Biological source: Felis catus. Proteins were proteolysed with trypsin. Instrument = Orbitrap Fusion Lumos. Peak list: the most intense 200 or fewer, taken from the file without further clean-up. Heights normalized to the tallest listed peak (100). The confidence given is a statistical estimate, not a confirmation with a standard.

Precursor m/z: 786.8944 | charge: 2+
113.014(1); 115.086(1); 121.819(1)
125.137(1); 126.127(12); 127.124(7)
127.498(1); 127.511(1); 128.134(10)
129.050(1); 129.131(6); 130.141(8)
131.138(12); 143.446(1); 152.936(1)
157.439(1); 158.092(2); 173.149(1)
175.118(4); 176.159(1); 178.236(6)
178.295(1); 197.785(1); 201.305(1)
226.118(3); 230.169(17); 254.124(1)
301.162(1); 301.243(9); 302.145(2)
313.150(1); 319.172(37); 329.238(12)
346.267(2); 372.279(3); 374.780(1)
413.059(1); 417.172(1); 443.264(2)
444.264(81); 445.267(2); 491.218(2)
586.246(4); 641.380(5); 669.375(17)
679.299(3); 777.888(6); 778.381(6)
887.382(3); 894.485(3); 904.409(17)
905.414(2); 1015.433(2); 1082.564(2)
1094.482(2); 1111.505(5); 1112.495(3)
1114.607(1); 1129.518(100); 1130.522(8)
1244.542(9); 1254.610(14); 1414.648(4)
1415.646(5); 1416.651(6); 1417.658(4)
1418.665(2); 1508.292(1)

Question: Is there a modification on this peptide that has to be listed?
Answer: Yes; a TMT 6/10/11-plex tag on the N-terminus.

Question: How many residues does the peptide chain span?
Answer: 13 residues in total.

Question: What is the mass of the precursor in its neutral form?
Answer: Result 1571.774 Da; calc: (m/z − 1.00728) × 2.

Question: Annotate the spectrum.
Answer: tag reporter = 126.127 | tag reporter = 127.124 | tag reporter = 128.134 | tag reporter = 129.131 | tag reporter = 130.141 | tag reporter = 131.138 | y1-NH3 = 158.092 | y1 = 175.118 | PQ internal = 226.118 | tag ion = 230.169 | y3-H2O = 301.162 | a1 = 301.243 | y3-NH3 = 302.145 | PQS internal = 313.150 | y3 = 319.172 | b1 = 329.238 | y4-NH3 = 417.172 | b2 = 444.264 | b2 13C = 445.267 | y5 = 491.218 | PQSTGD internal = 586.246 | a4 = 641.380 | b4 = 669.375 | y7 = 679.299 | precursor-H2O(2+) = 777.888 | y9-NH3 = 887.382 | b6 = 894.485 | y9 = 904.409 | y9 13C = 905.414 | y10-NH3 = 1015.433 | b8 = 1082.564 | y11-H2O = 1111.505 | y11-NH3 = 1112.495 | y11 = 1129.518 | y11 13C = 1130.522 | y12 = 1244.542 | b10 = 1254.610

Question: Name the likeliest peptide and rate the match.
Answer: [TMT6plex]-VDPQPQSTGDGSR
Confidence in the match: firm
Could also be: none in contention

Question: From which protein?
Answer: Trans-golgi network protein 2 (EPS15L1, A0ABI7W0I8), residues 108 to 120.